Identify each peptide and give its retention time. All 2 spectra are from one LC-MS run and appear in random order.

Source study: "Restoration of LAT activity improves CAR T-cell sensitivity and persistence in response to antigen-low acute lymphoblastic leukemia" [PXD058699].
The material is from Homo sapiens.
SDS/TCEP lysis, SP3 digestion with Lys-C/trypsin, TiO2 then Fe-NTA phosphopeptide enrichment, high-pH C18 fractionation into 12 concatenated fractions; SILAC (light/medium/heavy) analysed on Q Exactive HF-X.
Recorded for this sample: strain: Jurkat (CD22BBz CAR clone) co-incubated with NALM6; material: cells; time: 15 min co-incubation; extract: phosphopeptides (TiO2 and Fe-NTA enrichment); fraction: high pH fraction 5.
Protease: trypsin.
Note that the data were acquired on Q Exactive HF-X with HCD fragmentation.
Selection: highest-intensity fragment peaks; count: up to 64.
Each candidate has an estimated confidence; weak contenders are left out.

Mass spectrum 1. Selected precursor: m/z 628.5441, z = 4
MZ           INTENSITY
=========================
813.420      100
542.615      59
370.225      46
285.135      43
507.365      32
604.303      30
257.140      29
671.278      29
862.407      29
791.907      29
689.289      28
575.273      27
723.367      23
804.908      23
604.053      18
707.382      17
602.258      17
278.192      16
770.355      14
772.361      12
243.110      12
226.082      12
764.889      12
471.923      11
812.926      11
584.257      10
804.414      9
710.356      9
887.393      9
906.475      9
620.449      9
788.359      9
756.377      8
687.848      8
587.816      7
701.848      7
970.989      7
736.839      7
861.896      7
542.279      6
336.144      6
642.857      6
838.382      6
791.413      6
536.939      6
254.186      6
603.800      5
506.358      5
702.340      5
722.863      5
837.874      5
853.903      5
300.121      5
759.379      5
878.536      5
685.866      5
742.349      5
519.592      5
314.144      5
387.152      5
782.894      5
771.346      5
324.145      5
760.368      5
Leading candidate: HFSTESVPDEEGR[+6.0201]QS[+79.9663]PAMR[+6.0201]PR[+6.0201] [almost certain, 99%]
Ion assignments: [(257.140, "a2+"), (278.192, "y2+"), (285.135, "b2+"), (336.144, "b6-H2O++"), (370.225, "y6++"), (575.273, "y14+++"), (602.258, "b5+"), (604.053, "p-H3PO4++++"), (604.303, "p-H3PO4++++ isotope"), (642.857, "y11-H3PO4++"), (671.278, "b6-H2O+"), (689.289, "b6+"), (707.382, "y12-H3PO4++"), (760.368, "a7+"), (764.889, "y13-H3PO4++"), (770.355, "b7-H2O+"), (788.359, "b7+"), (813.420, "y14-H3PO4++"), (837.874, "b15-H3PO4++"), (838.382, "b15-H3PO4++ isotope"), (862.407, "y14++"), (906.475, "y16-H3PO4++"), (970.989, "y17-H3PO4++")]
Elution time: 41.1 minutes

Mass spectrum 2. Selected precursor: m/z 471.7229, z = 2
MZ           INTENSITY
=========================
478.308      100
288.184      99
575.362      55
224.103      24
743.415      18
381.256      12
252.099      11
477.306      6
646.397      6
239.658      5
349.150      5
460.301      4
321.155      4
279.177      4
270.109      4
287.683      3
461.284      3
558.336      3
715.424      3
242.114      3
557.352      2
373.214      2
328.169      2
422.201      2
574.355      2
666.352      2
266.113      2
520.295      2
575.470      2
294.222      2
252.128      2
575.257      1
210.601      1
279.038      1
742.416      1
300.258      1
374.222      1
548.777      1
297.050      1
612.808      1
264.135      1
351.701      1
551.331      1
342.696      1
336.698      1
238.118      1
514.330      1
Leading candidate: ES[+79.9663]APPSLR[+6.0201] [almost certain, 99%]
Ion assignments: [(239.658, "y4++"), (270.109, "b3-H3PO4+"), (279.038, "b2-H2O+"), (279.177, "y5-H2O++"), (288.184, "y5++"), (294.222, "y2+"), (297.050, "b2+"), (381.256, "y3+"), (460.301, "y4-H2O+"), (461.284, "y4-NH3+"), (478.308, "y4+"), (557.352, "y5-H2O+"), (558.336, "y5-NH3+"), (575.362, "y5+"), (646.397, "y6+"), (715.424, "y7-H3PO4+")]
Elution time: 29.7 minutes